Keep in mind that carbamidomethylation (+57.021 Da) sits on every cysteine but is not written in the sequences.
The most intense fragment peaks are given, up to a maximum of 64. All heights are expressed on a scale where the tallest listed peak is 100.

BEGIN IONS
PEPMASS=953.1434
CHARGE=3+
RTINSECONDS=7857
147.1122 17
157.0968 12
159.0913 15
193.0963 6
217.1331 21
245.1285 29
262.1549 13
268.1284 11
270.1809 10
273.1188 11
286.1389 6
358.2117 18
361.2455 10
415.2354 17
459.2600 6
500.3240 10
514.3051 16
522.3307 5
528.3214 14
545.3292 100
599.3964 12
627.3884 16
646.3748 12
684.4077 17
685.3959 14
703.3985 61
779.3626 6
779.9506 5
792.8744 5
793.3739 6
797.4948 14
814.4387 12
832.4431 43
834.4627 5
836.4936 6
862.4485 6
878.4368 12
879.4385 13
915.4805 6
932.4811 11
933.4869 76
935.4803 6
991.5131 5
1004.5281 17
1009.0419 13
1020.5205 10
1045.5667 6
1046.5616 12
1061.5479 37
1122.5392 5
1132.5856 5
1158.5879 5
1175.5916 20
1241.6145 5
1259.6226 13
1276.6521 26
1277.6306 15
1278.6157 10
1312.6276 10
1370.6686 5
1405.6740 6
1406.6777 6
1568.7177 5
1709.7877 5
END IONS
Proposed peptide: GVLPFLGLGGGYTGYETNGATEGTPSTIK (very high)
Mods: none
Elemental formula: C128H197N31O43
Monoisotopic mass: 2856.4182 Da
Precursor mass error: -3.4 ppm
Matched intensity: 73%
Protein's organism: Bdellovibrio bacteriovorus
Precursor neutral mass: 2856.408 Da
Residues whose order the peaks leave open: G1-V2, P4-F5, G9-Y15, P25-S26, T27-I28
Fragment assignments: 147.1122 y1, 157.0968 b2, 217.1331 PF-CO internal, 245.1285 PF internal, 268.1284 TPS-H2O internal, 270.1809 b3, 273.1188 TNG internal, 286.1389 TPS internal, 358.2117 LPF internal, 361.2455 y3, 415.2354 PFLG internal, 514.3051 b5, 528.3214 PFLGL internal, 545.3292 y5, 627.3884 b6, 646.3748 y6, 684.4077 b7, 685.3959 y7-H2O, 703.3985 y7, 797.4948 b8, 814.4387 y8-H2O, 832.4431 y8, 836.4936 b9-H2O, 915.4805 y9-H2O, 933.4869 y9, 1004.5281 y10, 1061.5479 y11, 1175.5916 y12, 1259.6226 y13-NH3, 1276.6521 y13, 1405.6740 y14, 1406.6777 y14 iso1, 1709.7877 y17-NH3

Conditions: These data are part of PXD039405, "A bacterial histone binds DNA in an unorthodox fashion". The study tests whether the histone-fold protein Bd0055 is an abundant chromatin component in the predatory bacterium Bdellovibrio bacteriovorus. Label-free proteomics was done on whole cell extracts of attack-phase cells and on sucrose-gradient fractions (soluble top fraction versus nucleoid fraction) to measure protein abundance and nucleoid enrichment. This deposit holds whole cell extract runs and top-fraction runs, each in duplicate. Sample conditions: organism: Bdellovibrio bacteriovorus; material: cells; extract: whole cell extract; method: Q Exactive, HCD, 120 min gradient. For digestion, trypsin was used. Tandem mass spectra were obtained by HCD.